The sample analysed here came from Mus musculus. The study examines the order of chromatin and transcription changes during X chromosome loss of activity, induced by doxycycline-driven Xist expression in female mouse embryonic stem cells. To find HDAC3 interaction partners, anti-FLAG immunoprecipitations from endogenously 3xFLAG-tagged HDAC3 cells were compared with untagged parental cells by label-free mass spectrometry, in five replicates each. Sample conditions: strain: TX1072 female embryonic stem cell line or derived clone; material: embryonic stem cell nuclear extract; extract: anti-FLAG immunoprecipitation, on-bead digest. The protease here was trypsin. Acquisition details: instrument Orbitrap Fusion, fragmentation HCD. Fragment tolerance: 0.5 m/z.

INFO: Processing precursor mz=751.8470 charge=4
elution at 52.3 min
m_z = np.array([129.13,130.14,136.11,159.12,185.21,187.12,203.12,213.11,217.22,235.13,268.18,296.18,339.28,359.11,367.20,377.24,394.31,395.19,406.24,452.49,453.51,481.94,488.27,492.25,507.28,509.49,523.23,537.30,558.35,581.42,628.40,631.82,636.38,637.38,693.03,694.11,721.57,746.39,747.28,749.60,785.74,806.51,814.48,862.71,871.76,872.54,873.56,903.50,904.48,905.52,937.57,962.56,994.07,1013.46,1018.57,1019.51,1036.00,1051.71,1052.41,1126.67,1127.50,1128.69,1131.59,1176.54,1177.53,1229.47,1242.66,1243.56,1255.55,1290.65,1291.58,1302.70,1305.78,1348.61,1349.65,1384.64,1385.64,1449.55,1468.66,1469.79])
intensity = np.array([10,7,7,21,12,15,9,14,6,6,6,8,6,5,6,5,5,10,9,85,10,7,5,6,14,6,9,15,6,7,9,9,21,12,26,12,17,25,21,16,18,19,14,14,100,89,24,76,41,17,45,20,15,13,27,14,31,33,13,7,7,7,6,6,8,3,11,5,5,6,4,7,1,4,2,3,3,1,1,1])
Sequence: GTHVYRGPEEEEGEGDMLDPGLVMTGTK, very strong
Modified residues: none
Elemental formula: C126H198N34O47S2
Precursor mass error: -0.0 ppm
Intensity explained: 58%
Species: Mus musculus
Precursor neutral mass: 3003.359 Da
Residues the ladder does not order: G1-T2, R6-E10, T25-K28
Peak assignments: 129.13 -> y1-H2O | 136.11 -> imm Y | 159.12 -> b2 | 268.18 -> a3 | 296.18 -> b3 | 367.20 -> a4 | 377.24 -> b4-H2O | 395.19 -> b4 | 406.24 -> y4 | 452.49 -> y9++ | 537.30 -> y5 | 558.35 -> b5 | 628.40 -> b11++ | 631.82 -> y12++ | 636.38 -> y6 | 693.03 -> b12++ | 721.57 -> b13++ | 749.60 -> y7 | 785.74 -> b14++ | 806.51 -> y8 | 814.48 -> b15++ | 871.76 -> b16++ | 903.50 -> y9 | 904.48 -> y9 isotope | 937.57 -> b17++ | 994.07 -> b18++ | 1018.57 -> y10 | 1019.51 -> y10 isotope | 1051.71 -> b19++ | 1126.67 -> b10 | 1131.59 -> y11 | 1255.55 -> b11 | 1384.64 -> b12 | 1385.64 -> b12 isotope